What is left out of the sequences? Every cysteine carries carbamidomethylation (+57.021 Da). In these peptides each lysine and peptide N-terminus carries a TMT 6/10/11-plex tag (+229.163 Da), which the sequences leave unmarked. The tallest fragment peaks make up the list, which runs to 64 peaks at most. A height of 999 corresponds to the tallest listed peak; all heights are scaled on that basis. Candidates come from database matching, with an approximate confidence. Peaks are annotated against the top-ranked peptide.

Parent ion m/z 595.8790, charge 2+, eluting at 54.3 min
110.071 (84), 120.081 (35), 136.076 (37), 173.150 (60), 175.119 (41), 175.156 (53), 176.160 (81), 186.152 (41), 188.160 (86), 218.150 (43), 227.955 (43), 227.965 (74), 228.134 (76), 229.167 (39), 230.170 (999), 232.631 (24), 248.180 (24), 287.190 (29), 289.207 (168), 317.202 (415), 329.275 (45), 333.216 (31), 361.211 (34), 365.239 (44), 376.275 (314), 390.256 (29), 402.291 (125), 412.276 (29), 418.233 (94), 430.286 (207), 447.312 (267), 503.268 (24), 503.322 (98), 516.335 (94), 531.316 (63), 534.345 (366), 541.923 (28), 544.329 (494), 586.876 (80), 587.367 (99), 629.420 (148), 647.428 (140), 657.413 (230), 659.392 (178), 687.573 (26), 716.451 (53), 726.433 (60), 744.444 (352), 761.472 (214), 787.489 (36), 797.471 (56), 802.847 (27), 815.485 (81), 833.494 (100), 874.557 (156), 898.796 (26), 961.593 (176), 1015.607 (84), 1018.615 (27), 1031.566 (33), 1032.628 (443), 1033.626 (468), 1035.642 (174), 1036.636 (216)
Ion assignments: 376.275 y1 +K, 447.312 y2 +A, 534.345 y3 +S, 647.428 y4 +L, 761.472 y5 +N, 874.557 y6 +L, 317.202 b1 +S, 430.286 b2 +L, 544.329 b3 +N, 657.413 b4 +L, 744.444 b5 +S, 815.485 b6 +A, 629.420 y4-18, 412.276 b2-18, 726.433 b5-18, 797.471 b6-18, 289.207 a1, 402.291 a2, 516.335 a3, 716.451 a5, 787.489 a6, 586.876 parent-18^2+, 587.367 parent-17^2+, 228.134 int. LN, 230.170 intact tag
Possible peptides:
  SLNLSAK	0.70
  anything else	0.30
Measured neutral mass: 1189.743 Da

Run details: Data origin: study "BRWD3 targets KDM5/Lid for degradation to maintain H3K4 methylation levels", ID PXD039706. Sample organism: Drosophila melanogaster. Sample conditions: material: embryos; time: 18-24 h after egg laying; extract: anti-HA immunoprecipitation; mixed conditions: BRWD3-HA IP and Oregon-R control IP, 3 replicates each. The proteins had been digested by trypsin. Tandem mass spectra were obtained on Orbitrap Fusion by means of HCD fragmentation.